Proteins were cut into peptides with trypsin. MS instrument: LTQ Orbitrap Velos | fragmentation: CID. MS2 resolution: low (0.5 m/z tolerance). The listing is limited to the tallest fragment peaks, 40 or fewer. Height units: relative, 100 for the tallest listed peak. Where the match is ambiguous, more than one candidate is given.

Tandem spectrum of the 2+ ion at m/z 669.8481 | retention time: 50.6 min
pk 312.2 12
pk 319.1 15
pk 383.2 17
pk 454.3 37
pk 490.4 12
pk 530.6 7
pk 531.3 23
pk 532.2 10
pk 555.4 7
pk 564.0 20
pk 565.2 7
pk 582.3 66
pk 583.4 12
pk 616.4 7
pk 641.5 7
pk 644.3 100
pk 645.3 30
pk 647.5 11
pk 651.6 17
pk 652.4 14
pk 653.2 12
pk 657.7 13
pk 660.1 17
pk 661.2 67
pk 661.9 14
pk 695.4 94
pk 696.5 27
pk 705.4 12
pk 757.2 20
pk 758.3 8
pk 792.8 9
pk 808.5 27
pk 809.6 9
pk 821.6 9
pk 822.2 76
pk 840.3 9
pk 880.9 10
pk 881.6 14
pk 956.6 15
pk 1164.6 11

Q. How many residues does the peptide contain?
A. 12 residues long.

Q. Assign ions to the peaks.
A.
mz,ion
312.2,y2 +HR
383.2,y3 +A
454.3,y4 +A
582.3,y5 +Q
695.4,y6 +I
808.5,y7 +I
490.4,y9++ +GN
564.0,y10++ +F
531.3,b5
644.3,b6 +I
956.6,b9 +IQA
1164.6,b11 +AH
616.4,a6
661.2,precursor-H2O++
532.2,b5 13C
583.4,y5 13C
645.3,b6 13C
696.5,y6 13C
809.6,y7 13C

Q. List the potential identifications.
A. [Gln->pyro-Glu]-QTFGNIIQAAHR
Posterior probability: 0.99
Next best: none close

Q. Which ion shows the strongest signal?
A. m/z 644.3, ion b6, the first 6 residues (QTFGNI), charge 1+.

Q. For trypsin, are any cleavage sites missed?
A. No.